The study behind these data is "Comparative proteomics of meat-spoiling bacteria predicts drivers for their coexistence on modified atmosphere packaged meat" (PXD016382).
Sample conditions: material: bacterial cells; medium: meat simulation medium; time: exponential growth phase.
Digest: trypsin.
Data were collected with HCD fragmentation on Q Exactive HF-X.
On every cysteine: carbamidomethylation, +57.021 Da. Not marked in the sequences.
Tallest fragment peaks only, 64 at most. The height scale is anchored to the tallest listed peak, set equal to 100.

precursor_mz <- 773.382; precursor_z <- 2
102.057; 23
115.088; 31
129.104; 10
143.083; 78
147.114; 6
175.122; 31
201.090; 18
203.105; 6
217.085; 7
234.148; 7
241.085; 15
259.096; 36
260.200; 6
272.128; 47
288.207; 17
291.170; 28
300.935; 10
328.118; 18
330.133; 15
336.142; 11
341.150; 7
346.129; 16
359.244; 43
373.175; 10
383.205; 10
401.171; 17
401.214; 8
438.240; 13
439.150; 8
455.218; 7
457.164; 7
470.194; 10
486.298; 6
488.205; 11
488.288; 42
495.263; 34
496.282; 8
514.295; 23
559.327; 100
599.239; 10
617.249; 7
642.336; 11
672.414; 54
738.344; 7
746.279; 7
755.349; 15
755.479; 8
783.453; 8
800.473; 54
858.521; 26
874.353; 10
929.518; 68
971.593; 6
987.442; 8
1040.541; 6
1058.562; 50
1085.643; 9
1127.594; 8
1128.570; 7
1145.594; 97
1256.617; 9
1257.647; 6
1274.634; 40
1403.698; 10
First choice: AAEESEEQIAEALR
Assignment confidence: 99%
Cleavages seen: 12 of 13; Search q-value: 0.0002; Source protein: Cell division protein FtsZ (ftsZ, A0AAW9K2R4); Residues: 81-94; Stretches of unproven order: none
Assignments: 102.06 -> imm. E | 115.09 -> a2 | 143.08 -> b2 | 175.12 -> y1 | 201.09 -> int(AE) | 217.09 -> int(ES) | 241.09 -> int(EE-H2O) | 259.10 -> int(EE) | 272.13 -> b3 | 288.21 -> y2 | 328.12 -> int(EES-H2O) | 330.13 -> int(AEE) | 346.13 -> int(EES) | 359.24 -> y3 | 373.18 -> a4 | 401.17 -> b4 | 470.19 -> b5-H2O | 488.21 -> b5 | 488.29 -> y4 | 559.33 -> y5 | 599.24 -> b6-H2O | 617.25 -> b6 | 672.41 -> y6 | 783.45 -> y7-NH3 | 800.47 -> y7 | 874.35 -> b8 | 929.52 -> y8 | 987.44 -> b9 | 1040.54 -> y9-H2O | 1058.56 -> y9 | 1128.57 -> y10-NH3 | 1145.59 -> y10 | 1256.62 -> y11-H2O | 1274.63 -> y11